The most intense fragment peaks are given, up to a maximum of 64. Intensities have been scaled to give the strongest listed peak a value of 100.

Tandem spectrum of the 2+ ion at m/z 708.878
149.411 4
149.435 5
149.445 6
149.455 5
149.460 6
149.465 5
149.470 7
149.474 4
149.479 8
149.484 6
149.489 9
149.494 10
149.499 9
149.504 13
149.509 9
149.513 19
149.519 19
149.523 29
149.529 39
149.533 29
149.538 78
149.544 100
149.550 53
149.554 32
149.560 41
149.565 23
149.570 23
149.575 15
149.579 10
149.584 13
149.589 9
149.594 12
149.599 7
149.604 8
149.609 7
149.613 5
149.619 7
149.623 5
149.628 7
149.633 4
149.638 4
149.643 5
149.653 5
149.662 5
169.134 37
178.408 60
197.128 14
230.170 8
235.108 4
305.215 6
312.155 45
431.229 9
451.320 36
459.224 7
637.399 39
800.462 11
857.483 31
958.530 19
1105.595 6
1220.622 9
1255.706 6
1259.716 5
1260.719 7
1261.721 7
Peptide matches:
  PVDFTGYWK[TMTpro] (99%)
Modified residues: a TMTpro tag on K9 | Explained intensity: 25% | Bonds covered: 7 of 8 | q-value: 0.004 | Organism: Homo sapiens | Measured neutral mass: 1415.741 Da
What each peak is:
169.134  a2
197.128  b2
305.215  cleaved tag
312.155  b3
431.229  a4
451.320  y1
459.224  b4
637.399  y2
800.462  y3
857.483  y4
958.530  y5
1105.595  y6
1220.622  y7

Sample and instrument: Material from Homo sapiens was analysed. Sample details: strain: HCT116; material: cell lysate; extract: soluble fraction after 48-58 °C heat gradient; multiplexed treatments: water control, O-acetyl-ADP-ribose, ADP-ribose, nicotinamide, NAD, AMP (1 mM each). Protease: trypsin. Tandem mass spectra were obtained on Orbitrap Fusion Lumos by means of HCD fragmentation.